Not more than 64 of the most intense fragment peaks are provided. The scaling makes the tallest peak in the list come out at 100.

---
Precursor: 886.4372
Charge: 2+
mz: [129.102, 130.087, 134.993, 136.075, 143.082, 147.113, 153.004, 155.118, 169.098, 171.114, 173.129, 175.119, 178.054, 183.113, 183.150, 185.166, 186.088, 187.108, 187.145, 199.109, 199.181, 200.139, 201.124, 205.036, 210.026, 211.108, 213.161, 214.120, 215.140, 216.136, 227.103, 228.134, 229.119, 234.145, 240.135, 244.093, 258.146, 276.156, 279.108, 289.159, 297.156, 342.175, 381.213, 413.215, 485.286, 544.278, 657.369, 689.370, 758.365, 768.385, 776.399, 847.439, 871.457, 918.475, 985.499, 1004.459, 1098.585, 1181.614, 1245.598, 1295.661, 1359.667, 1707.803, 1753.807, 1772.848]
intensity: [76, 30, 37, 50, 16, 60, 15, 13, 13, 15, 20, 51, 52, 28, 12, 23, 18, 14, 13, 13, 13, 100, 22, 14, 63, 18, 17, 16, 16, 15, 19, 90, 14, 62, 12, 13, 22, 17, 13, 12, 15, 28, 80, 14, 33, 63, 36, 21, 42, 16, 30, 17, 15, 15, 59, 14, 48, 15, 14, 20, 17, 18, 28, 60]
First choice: NLNANM(+15.99)LNDVLYFSK
Assignment confidence: 99%
Runners-up: -
Calculated mass: 1770.8611 Da
Precursor mass error: -0.7 ppm
Protein match: tRNA pseudouridine synthase 4 (PUS4, P48567)
Observed mass: 1770.860 Da
Residues the ladder does not order: N1-L2, N5-M6, D9-L11
Fragment ions: 129.102: y_1-H2O; 130.087: y_1-NH3; 136.075: Y immonium; 147.113: y_1; 185.166: internal-VL-CO; 186.088: internal-NA; 200.139: a_2; 211.108: b_2-NH3; 213.161: internal-VL; 216.136: y_2-H2O; 228.134: b_2; 234.145: y_2; 342.175: b_3; 381.213: y_3; 413.215: b_4; 544.278: y_4; 871.457: y_7; 985.499: y_8; 1098.585: y_9; 1181.614: y_10-CH4SO; 1295.661: y_11-CH4SO; 1359.667: y_11

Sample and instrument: The study's record names Chlamydomonas reinhardtii and Saccharomyces cerevisiae. Enzyme used for proteolysis: trypsin. The spectra were recorded on Q Exactive HF. Fragment peaks have been charge-reduced to 1+ wherever their charge could be determined.